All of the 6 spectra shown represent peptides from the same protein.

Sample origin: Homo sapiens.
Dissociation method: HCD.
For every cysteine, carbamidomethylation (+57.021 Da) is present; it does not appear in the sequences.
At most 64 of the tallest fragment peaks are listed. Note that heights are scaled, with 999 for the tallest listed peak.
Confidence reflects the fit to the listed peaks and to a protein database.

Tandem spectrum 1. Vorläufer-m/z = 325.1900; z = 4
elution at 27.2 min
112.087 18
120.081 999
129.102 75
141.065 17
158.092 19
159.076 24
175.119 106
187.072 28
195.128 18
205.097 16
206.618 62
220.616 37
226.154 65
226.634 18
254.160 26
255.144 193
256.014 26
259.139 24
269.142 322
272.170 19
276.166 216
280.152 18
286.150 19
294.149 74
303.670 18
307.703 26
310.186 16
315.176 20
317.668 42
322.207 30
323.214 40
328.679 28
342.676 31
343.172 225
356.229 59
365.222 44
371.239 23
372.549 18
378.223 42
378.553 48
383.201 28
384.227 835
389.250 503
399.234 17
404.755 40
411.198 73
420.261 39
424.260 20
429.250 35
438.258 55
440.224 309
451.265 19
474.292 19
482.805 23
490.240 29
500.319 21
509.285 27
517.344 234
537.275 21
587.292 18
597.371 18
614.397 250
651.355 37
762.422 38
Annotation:
ion	m/z
y3	389.250
y3(2+)	195.128
y4	517.344
y5	614.397
y5(2+)	307.703
y6(2+)	356.229
y7(2+)	404.755
y8(2+)	482.805
y8(3+)	322.207
y9(3+)	365.222
y10(3+)	384.227
b2	205.097
b4	490.240
b5	587.292
b5(2+)	294.149
b6(2+)	342.676
y3-H2O	371.239
y4-NH3	500.319
y5-NH3	597.371
y8-NH3(2+)	474.292
internal GE-CO	159.076
internal GE	187.072
internal PK	226.154
internal RP	254.160
internal ER	286.150
internal GER	343.172
internal ERP	383.201
internal PPPK	420.261
internal GERP	440.224
immonium R-NH3	112.087
immonium F	120.081
Candidate sequences:
1. FGERPPPKRLT, 0.95

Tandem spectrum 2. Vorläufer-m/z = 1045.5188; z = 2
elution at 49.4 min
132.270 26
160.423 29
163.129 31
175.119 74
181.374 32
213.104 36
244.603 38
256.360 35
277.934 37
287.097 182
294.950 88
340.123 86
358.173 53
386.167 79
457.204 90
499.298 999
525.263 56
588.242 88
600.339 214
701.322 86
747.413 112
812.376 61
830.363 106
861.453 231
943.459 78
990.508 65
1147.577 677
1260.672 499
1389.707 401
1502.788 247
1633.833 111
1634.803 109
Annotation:
ion	m/z
y1	175.119
y4	499.298
y5	600.339
y6	747.413
y7	861.453
y10	1147.577
y11	1260.672
y12	1389.707
y13	1502.788
y14	1633.833
b4	287.097
b5	386.167
b6	457.204
b7	588.242
b8	701.322
b9	830.363
b10	943.459
a5	358.173
Candidate sequences:
1. GGGDVAMLELTGQNFTPNLR, 0.99

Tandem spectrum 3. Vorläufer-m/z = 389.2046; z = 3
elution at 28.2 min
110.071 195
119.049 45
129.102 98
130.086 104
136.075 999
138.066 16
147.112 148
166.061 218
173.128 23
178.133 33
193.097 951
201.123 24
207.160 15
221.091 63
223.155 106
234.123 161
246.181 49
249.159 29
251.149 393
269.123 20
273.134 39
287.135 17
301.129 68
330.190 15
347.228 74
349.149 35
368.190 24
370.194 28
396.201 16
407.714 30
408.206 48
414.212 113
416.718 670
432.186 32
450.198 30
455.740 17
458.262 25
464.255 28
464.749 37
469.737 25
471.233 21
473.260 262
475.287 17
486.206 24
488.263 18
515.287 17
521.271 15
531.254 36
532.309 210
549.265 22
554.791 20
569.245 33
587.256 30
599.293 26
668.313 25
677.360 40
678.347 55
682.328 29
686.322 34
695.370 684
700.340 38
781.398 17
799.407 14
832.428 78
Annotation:
ion	m/z
y1	147.112
y2	246.181
y3	347.228
y4	475.287
y5	532.309
y6	695.370
y7	832.428
y7(2+)	416.718
y8(2+)	473.260
y9(2+)	554.791
y9(3+)	370.194
b2	221.091
b4	471.233
y1-H2O	129.102
y1-NH3	130.086
y4-NH3	458.262
y6-H2O	677.360
y6-NH3	678.347
y7-H2O(2+)	407.714
y7-NH3(2+)	408.206
y8-H2O(2+)	464.255
y8-NH3(2+)	464.749
a2	193.097
internal TV-CO	173.128
internal TV	201.123
internal IH-CO	223.155
internal IH	251.149
internal GQT-H2O	269.123
internal HY-CO	273.134
internal GQT	287.135
internal HY	301.129
internal YGQ	349.149
internal YIH	414.212
internal YGQT	450.198
internal HYGQ	486.206
immonium H	110.071
immonium Y	136.075
Candidate sequences:
1. GYIHYGQTVK, 0.99

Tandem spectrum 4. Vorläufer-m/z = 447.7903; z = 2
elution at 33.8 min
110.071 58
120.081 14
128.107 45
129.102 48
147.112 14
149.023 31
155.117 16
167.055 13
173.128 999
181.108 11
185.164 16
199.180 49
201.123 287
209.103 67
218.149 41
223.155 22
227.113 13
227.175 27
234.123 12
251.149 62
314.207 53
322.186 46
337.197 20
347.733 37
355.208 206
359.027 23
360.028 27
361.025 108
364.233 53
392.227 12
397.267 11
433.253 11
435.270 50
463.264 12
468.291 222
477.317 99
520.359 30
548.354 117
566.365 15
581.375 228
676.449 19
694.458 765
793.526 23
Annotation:
ion	m/z
y1	147.112
y2	218.149
y3	355.208
y4	468.291
y5	581.375
y6	694.458
y6(2+)	347.733
y7	793.526
y7(2+)	397.267
b2	201.123
b3	314.207
y1-H2O	129.102
y3-H2O	337.197
a2	173.128
internal HA-CO	181.108
internal LI-CO	199.180
internal HA	209.103
internal LH-CO	223.155
internal LI	227.175
internal LH	251.149
internal LHA	322.186
internal ILH	364.233
internal ILHA	435.270
internal LILH	477.317
immonium H	110.071
Candidate sequences:
1. TVLILHAK, 0.99

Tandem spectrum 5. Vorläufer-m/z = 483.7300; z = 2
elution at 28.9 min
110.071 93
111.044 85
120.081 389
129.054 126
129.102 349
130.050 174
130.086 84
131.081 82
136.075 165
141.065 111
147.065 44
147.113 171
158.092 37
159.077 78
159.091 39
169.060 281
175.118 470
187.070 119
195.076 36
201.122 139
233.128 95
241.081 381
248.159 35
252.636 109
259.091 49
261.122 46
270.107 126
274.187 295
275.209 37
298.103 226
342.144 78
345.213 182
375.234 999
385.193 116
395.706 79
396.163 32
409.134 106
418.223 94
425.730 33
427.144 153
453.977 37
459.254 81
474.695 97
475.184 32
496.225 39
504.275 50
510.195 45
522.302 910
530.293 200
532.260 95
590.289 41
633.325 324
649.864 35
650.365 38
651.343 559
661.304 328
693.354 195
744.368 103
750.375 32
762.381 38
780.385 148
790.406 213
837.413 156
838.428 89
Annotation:
ion	m/z
y1	175.118
y2	274.187
y3	375.234
y4	522.302
y5	651.343
y6	780.385
y7	837.413
b2	187.070
y1-NH3	158.092
y6-H2O	762.381
b2-H2O	169.060
b3-H2O	298.103
b4-H2O	427.144
a2	159.077
internal TV	201.122
internal EE-H2O	241.081
internal EE	259.091
immonium F	120.081
Candidate sequences:
1. EGEEFTVR, 0.99

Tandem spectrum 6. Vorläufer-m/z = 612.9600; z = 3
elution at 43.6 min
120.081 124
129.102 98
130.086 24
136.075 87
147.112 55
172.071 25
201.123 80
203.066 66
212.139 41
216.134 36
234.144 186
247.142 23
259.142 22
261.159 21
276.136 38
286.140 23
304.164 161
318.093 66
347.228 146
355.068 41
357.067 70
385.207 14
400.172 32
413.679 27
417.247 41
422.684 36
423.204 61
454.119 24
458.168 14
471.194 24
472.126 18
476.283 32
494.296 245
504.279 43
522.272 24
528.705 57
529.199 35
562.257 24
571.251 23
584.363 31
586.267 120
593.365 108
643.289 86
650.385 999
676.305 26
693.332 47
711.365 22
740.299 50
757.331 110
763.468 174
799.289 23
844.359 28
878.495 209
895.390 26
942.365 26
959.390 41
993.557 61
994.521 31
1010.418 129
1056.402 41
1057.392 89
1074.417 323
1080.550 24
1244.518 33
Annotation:
ion	m/z
y1	147.112
y2	234.144
y3	347.228
y4	494.296
y5	593.365
y6	650.385
y7	763.468
y8	878.495
y10	1080.550
b2	276.136
b3	423.204
b4	586.267
b5	643.289
b6	757.331
b7	844.359
b7(2+)	422.684
b8	959.390
b9	1074.417
b11	1244.518
y1-H2O	129.102
y1-NH3	130.086
y2-H2O	216.134
y4-H2O	476.283
b2-CH4SO	212.139
b4-CH4SO	522.272
b6-CH4SO	693.332
b6-NH3	740.299
b7-H2O(2+)	413.679
b8-CH4SO	895.390
b8-NH3	942.365
b8-H2O(2+)	471.194
b9-CH4SO	1010.418
b9-H2O	1056.402
b9-NH3	1057.392
b9-H2O(2+)	528.705
b9-NH3(2+)	529.199
internal GN	172.071
internal LS	201.123
internal SD	203.066
internal VF	247.142
internal FL	261.159
internal DIG	286.140
internal GVF	304.164
internal SDD	318.093
internal DIGV	385.207
internal IGVF	417.247
immonium F	120.081
immonium Y	136.075
Candidate sequences:
1. KM(+15.99)FYGNSDDIGVFLSK, 0.90

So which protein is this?
Recombining binding protein suppressor of hairless (RBPJ, Q06330).

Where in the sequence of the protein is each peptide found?
FGERPPPKRLT (22-32), TVLILHAK (47-54), KMFYGNSDDIGVFLSK (144-159), EGEEFTVR (231-238), GYIHYGQTVK (240-249), GGGDVAMLELTGQNFTPNLR (364-383).

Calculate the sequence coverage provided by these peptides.
The peptides cover 73 of the 500 residues, i.e. 15%.